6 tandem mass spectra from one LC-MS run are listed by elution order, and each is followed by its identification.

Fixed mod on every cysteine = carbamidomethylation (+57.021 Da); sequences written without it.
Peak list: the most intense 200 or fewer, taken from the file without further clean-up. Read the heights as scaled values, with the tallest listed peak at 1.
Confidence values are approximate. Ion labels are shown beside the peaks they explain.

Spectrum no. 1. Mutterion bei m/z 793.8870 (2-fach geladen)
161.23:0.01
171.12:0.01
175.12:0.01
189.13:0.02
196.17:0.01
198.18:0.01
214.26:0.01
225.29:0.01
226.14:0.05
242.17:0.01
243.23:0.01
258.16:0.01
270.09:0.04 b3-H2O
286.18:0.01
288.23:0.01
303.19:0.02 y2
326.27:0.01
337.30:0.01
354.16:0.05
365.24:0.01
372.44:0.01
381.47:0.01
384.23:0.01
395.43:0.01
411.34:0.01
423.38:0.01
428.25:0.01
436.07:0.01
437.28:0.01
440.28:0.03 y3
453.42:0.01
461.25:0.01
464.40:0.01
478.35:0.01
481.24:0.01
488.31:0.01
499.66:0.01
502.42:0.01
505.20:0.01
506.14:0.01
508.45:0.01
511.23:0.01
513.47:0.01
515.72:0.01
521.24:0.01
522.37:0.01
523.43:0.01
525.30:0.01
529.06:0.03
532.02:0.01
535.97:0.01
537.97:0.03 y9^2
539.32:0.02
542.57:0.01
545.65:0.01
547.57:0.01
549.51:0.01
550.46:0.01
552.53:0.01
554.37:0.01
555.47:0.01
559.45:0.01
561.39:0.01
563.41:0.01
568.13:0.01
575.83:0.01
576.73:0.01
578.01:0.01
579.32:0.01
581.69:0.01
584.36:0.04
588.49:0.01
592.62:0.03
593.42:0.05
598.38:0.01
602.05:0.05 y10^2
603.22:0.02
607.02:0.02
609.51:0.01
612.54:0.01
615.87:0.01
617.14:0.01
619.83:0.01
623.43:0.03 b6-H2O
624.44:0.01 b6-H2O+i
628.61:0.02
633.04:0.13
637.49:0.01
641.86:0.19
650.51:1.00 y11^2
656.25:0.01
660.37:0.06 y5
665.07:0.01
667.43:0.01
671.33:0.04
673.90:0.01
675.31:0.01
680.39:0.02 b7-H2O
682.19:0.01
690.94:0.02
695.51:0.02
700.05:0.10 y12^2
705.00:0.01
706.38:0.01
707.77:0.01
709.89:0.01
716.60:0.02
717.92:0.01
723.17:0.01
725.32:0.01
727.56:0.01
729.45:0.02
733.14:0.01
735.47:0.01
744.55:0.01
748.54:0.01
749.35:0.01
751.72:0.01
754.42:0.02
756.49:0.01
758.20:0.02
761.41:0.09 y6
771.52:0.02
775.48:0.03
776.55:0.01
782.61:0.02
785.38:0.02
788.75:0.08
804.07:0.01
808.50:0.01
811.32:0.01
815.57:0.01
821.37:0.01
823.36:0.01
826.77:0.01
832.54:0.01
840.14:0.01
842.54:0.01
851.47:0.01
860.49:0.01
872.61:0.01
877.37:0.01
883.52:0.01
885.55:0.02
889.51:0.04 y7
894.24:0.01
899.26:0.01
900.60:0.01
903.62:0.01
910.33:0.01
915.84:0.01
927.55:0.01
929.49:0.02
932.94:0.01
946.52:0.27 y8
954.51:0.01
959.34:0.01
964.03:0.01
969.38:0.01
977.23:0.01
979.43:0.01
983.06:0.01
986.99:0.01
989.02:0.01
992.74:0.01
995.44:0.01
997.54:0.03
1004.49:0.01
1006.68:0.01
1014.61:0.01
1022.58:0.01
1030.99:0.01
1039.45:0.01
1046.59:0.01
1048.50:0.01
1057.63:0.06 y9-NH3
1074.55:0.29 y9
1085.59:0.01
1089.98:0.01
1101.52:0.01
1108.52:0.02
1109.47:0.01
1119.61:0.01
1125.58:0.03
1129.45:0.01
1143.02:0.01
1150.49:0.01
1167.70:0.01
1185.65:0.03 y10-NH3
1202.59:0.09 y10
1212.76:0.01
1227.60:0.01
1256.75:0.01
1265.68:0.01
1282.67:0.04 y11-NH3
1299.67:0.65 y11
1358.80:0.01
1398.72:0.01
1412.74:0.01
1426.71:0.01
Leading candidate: STVPQQGQTGYHQR
Assignment confidence: firm

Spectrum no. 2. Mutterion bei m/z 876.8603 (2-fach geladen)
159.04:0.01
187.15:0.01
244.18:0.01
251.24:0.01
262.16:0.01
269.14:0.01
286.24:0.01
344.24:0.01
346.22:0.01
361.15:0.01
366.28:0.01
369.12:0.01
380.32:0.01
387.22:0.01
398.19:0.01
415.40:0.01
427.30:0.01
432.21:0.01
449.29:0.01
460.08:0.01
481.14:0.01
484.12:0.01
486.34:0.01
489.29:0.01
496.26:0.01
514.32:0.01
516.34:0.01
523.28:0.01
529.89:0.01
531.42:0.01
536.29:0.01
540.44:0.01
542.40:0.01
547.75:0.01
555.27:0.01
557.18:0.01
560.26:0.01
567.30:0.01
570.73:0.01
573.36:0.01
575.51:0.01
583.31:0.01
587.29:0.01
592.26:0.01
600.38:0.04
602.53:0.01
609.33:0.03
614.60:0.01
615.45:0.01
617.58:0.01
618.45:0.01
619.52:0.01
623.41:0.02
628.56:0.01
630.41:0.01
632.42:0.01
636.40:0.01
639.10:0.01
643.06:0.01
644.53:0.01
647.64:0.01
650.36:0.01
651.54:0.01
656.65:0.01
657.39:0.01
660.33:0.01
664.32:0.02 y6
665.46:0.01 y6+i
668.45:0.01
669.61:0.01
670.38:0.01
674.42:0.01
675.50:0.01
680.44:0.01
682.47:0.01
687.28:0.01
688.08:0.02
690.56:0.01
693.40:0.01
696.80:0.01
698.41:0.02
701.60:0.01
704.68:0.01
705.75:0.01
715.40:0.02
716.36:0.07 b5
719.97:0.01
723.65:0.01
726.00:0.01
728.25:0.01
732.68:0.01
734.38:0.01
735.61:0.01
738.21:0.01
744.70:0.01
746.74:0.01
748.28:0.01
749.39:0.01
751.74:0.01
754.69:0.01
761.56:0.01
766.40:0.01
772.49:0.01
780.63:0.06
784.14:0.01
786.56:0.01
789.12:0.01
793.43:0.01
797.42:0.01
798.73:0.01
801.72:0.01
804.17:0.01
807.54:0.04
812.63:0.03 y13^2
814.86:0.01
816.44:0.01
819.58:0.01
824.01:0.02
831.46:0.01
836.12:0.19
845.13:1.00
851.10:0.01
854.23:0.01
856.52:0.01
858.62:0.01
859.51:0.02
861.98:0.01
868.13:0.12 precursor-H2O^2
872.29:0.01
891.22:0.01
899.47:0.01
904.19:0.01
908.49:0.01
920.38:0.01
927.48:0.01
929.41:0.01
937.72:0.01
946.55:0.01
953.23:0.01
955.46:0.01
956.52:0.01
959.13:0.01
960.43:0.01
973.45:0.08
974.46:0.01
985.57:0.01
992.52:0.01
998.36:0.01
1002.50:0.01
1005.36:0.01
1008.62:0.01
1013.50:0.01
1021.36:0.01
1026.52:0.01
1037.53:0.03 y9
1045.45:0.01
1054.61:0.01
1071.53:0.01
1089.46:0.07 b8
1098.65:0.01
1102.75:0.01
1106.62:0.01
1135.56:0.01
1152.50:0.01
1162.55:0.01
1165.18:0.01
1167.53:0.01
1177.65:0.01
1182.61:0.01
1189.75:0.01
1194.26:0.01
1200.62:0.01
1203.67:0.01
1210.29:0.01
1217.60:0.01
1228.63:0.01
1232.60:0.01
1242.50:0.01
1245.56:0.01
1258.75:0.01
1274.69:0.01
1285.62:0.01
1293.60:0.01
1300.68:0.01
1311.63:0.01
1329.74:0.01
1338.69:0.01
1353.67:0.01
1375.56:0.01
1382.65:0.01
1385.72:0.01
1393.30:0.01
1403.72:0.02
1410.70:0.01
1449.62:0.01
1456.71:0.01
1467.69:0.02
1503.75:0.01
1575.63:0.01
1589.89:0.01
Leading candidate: EREWDEEDRM[Oxidation]VGEG
Assignment confidence: firm

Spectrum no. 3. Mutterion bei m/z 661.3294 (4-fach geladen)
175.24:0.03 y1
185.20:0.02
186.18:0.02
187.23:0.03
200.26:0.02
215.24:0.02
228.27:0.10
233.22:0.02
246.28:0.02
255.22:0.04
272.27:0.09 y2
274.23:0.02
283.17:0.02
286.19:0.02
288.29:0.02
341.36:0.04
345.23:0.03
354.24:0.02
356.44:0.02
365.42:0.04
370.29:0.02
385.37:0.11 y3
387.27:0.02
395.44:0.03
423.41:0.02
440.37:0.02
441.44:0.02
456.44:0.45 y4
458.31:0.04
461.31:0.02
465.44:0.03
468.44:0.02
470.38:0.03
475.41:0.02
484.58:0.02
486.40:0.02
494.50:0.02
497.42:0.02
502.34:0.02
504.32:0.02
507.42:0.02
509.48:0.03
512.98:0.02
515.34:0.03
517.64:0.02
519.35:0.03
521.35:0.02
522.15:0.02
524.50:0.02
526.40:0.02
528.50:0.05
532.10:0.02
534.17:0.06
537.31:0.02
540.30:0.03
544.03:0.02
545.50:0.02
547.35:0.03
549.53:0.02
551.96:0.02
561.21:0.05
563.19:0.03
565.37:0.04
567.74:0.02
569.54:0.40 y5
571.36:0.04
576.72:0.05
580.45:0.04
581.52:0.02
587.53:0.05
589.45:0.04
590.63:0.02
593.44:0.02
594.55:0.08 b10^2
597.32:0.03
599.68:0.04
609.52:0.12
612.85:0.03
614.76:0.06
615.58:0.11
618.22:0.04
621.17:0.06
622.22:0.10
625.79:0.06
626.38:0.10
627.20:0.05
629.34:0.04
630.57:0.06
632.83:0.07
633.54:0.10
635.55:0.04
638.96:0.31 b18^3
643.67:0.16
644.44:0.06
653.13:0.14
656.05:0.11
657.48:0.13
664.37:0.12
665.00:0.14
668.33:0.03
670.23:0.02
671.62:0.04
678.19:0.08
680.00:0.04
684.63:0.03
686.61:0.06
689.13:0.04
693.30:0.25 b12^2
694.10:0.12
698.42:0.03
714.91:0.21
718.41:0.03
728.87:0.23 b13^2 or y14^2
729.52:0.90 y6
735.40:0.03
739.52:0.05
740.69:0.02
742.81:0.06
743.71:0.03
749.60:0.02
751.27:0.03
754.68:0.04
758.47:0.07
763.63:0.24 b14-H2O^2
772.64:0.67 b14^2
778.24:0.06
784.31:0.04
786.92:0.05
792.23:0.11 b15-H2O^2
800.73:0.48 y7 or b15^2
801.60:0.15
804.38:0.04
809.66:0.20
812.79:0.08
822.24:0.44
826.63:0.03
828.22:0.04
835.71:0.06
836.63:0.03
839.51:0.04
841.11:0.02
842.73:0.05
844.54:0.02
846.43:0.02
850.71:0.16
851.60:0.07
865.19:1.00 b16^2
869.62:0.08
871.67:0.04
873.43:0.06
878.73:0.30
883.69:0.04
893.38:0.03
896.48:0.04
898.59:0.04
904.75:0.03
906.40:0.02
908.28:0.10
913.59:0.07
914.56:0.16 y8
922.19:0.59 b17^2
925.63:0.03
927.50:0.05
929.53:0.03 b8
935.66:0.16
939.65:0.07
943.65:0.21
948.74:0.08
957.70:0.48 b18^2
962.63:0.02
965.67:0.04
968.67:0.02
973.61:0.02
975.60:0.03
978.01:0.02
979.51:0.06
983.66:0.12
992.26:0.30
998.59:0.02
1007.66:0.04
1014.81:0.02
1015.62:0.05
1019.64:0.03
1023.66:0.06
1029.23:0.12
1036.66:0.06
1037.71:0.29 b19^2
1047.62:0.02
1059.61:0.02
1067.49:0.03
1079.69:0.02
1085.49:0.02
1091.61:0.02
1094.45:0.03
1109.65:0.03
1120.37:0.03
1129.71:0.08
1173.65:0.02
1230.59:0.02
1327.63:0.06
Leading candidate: GDSEIRRDEEVVASGQNACIALPR
Assignment confidence: firm

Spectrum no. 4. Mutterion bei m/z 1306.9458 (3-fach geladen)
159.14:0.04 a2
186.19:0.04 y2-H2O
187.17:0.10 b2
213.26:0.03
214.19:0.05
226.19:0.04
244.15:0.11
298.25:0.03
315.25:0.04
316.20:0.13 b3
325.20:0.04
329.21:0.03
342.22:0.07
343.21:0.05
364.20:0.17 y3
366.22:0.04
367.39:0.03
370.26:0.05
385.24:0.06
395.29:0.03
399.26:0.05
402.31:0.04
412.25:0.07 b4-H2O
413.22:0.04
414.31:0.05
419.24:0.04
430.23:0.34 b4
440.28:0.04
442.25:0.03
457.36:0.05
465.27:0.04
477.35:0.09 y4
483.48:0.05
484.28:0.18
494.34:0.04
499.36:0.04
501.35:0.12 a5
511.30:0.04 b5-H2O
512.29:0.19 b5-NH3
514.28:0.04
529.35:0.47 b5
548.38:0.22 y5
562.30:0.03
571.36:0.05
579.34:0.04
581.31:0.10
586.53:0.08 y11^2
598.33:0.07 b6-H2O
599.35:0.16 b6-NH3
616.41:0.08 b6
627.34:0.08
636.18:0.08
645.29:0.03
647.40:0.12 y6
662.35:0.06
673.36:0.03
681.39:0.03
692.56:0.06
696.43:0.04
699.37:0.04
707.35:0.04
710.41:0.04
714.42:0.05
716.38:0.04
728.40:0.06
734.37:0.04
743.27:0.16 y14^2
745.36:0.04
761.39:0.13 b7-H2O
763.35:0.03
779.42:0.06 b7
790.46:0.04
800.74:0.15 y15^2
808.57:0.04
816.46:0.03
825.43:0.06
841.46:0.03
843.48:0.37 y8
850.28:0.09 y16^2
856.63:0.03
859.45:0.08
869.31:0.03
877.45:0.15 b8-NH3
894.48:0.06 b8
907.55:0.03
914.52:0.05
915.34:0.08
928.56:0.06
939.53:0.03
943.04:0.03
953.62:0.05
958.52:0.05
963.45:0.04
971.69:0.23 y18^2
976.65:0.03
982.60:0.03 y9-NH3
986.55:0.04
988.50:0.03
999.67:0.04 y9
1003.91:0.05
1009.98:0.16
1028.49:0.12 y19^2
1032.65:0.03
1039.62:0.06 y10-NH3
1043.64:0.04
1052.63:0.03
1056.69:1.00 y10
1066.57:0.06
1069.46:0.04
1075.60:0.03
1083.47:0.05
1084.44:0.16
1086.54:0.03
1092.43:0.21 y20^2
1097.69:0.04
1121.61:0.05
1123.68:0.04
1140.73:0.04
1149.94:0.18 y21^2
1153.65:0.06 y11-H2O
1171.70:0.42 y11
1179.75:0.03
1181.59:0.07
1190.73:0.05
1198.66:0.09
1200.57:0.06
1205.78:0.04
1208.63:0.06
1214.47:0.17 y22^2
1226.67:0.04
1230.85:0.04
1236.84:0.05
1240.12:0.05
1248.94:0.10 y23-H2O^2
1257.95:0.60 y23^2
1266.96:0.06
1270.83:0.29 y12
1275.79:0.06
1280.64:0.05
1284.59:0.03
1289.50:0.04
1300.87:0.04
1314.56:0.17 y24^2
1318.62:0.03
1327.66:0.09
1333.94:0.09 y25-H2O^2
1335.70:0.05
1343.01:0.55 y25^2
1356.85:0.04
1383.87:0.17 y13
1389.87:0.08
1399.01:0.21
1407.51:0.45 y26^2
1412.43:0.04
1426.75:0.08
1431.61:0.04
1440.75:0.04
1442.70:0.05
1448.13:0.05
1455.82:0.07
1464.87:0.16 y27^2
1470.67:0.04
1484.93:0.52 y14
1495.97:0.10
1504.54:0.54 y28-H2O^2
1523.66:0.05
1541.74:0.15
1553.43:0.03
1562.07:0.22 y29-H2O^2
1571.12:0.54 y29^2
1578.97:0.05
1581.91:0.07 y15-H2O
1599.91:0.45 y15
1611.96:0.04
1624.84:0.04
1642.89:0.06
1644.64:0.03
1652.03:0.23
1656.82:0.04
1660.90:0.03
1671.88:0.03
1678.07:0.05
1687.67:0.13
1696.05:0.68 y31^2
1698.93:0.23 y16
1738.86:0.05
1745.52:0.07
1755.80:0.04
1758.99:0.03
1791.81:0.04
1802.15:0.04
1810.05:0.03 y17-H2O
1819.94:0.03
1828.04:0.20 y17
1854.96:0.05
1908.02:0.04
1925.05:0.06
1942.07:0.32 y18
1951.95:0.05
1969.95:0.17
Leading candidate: DAENVSYDPDEGLSEDQLNEVDTLVDGRPVVAICGK
Assignment confidence: firm

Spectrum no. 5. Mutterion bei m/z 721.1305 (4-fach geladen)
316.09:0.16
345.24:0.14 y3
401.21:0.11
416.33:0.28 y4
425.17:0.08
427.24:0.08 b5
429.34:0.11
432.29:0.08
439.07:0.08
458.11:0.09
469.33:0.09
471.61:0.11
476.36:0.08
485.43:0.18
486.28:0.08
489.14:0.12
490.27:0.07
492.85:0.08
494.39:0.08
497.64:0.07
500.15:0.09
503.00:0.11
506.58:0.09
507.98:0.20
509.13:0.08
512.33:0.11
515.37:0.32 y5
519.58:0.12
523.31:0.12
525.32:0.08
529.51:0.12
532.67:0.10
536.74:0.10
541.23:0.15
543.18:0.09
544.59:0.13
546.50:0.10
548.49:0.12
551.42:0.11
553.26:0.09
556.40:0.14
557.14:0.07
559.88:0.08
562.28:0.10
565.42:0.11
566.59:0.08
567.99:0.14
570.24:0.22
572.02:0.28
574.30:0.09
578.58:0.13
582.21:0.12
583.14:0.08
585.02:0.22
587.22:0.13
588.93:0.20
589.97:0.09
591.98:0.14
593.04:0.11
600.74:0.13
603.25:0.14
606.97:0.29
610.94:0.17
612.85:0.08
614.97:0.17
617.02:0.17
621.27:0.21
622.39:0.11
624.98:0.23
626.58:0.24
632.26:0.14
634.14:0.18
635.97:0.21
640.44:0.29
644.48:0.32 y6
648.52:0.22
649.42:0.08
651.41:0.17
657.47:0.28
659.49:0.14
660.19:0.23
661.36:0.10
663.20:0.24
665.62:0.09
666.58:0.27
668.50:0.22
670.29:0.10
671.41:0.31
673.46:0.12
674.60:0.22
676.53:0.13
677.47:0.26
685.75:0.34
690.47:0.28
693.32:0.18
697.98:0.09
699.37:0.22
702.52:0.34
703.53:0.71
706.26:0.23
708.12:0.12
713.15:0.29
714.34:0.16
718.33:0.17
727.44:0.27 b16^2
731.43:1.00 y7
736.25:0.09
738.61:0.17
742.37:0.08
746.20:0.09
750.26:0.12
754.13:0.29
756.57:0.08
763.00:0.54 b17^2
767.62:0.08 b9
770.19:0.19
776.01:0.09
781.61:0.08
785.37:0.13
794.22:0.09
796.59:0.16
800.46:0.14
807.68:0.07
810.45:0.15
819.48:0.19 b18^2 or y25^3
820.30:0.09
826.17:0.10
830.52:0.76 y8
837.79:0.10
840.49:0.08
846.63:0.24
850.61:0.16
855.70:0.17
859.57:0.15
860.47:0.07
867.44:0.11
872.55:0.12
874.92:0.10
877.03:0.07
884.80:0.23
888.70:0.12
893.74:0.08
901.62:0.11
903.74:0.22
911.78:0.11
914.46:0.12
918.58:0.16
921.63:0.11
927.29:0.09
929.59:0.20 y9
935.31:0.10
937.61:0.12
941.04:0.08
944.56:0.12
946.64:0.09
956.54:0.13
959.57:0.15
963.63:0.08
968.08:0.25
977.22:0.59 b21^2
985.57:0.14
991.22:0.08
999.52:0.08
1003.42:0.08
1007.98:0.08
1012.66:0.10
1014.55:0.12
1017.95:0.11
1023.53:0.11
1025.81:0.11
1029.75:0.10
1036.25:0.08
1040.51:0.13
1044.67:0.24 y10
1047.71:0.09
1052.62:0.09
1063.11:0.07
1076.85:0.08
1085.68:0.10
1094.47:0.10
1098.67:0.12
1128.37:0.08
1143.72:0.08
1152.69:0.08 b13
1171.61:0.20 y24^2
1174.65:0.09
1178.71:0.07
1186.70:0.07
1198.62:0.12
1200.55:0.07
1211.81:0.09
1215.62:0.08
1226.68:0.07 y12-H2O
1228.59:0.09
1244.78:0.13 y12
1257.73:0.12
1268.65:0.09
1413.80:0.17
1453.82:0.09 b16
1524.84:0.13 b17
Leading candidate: ALANGLGVATAGRDDAAIAEDVVSEVAAVR
Assignment confidence: firm

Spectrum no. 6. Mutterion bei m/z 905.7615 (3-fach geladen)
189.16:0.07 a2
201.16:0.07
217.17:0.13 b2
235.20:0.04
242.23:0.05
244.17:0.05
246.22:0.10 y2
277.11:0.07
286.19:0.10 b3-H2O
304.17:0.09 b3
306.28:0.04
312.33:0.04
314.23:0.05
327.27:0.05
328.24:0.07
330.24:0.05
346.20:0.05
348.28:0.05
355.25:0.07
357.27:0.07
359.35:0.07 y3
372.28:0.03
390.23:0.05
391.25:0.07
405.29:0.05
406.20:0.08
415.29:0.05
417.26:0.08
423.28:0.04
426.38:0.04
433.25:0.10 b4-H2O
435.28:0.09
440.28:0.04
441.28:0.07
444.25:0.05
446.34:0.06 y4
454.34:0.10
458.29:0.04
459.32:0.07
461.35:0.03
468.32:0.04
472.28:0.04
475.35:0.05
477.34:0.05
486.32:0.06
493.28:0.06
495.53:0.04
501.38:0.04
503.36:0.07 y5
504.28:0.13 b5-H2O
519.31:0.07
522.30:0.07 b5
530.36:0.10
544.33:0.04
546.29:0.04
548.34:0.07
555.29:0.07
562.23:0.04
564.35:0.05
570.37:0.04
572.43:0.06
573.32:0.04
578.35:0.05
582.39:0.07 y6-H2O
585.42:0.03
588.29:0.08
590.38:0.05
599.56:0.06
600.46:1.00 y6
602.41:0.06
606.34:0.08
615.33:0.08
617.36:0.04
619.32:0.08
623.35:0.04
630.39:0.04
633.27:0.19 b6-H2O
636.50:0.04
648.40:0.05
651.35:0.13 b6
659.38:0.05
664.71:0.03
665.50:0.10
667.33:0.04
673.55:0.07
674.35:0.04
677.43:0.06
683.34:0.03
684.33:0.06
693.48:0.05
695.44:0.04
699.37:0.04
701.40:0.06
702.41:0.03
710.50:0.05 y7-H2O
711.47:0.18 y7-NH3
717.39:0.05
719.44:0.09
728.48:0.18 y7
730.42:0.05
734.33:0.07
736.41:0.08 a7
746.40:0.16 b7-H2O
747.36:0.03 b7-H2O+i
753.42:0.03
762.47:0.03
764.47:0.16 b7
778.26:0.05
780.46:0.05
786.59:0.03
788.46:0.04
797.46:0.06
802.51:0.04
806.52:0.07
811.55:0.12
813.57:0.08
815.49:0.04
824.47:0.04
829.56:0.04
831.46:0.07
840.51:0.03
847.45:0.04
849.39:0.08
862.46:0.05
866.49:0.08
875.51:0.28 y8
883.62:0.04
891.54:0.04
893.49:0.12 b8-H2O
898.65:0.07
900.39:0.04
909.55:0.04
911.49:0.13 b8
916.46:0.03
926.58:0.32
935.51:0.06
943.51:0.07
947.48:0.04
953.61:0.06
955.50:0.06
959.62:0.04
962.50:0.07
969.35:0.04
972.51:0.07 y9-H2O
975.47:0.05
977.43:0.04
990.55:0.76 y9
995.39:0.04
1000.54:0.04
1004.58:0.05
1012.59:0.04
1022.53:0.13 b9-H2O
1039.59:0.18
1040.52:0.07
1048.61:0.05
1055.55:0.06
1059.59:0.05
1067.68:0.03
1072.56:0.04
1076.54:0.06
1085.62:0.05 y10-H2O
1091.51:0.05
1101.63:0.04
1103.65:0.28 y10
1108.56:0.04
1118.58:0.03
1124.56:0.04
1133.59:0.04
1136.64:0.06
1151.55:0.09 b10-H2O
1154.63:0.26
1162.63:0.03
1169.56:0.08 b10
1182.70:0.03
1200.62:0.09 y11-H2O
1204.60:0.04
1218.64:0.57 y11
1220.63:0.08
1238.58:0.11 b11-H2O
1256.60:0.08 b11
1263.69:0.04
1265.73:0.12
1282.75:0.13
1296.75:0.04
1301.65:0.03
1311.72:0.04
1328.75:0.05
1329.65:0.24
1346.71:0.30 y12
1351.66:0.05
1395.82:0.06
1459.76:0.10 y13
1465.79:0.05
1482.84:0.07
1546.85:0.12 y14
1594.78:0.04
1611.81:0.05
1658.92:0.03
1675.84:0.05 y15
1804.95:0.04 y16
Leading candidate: SESFAELFEESLQDIDM[Oxidation]QPGSIVK
Assignment confidence: firm

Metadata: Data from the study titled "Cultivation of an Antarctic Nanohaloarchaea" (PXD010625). Enzyme: trypsin. The mass spectrometer was Orbitrap Fusion Lumos. Low-resolution MS/MS; allow 0.5 m/z on fragment masses.